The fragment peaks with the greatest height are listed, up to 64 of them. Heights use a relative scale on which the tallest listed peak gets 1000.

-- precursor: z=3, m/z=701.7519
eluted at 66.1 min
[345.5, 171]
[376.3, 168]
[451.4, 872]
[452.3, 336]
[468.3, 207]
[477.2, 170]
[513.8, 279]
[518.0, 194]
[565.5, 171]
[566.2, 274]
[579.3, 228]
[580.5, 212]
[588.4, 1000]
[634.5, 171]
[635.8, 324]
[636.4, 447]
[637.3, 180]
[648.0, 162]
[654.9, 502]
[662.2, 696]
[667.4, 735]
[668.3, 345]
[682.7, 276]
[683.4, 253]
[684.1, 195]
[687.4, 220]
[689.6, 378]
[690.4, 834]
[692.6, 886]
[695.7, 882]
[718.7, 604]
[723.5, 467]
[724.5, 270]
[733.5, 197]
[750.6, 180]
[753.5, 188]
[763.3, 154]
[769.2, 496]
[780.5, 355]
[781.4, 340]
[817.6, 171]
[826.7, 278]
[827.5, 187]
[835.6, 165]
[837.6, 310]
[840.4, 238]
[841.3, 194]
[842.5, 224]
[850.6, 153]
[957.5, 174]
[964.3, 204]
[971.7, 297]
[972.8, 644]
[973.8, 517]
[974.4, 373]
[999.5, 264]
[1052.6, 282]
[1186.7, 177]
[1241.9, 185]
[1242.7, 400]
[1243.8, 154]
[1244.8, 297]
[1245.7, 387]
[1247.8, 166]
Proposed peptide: [+304.2071]-VLAVNGVSLEGATHK[+304.2071]
P(correct): 95%
Modifications: a TMTpro tag on the N-terminus and a TMTpro tag on K15
Monoisotopic mass: 2102.2345 Da
Share of listed intensity explained: 25%
Protein match: Tyrosine-protein phosphatase non-receptor type 13 (PTPN13, Q12923)
Observed mass: 2102.234 Da
Peak assignments:
ion	m/z
y1	451.4
y3	689.6
y5	817.6
y9	1245.7
y14 2+	850.6
b4	687.4
b9 2+	579.3
b14 2+	827.5
b8-H2O 2+	513.8
a1	376.3
y2 or b3	588.4
p-H2O 3+	695.7
y1 isotope	452.3

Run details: Origin (species): Homo sapiens. Digestion: trypsin. Data were collected with CID fragmentation on Orbitrap Fusion Lumos. Fragment masses are of low resolution, good to about 0.5 m/z.